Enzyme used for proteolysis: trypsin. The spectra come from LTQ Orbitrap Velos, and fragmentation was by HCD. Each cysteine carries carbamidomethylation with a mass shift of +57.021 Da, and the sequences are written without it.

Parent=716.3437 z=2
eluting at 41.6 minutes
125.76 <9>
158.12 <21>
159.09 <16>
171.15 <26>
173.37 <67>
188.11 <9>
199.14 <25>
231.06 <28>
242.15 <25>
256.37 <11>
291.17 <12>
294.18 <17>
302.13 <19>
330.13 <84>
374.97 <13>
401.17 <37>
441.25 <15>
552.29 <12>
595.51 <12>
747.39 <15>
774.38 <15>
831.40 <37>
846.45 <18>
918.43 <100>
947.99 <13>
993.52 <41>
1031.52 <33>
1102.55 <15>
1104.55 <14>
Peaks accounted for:
294.18	y2 +FK
441.25	y3 +F
774.38	y6 +FAD
831.40	y7 +G
918.43	y8 +S
1031.52	y9 +L
1102.55	y10 +A
231.06	b2 +DD
330.13	b3 +V
401.17	b4 +A
302.13	a3
Ranking: {"DDVALSGFADFFK": "99%"}
Molecular formula: C67H94N14O21
Calculated monoisotopic mass: 1430.6718 Da
Precursor error: +0.7 ppm
Intensity explained: 53%
Bond coverage: 8 of 12
Measured neutral mass: 1430.673 Da
Order not fixed by the main ion series: F8-D10, F12-K13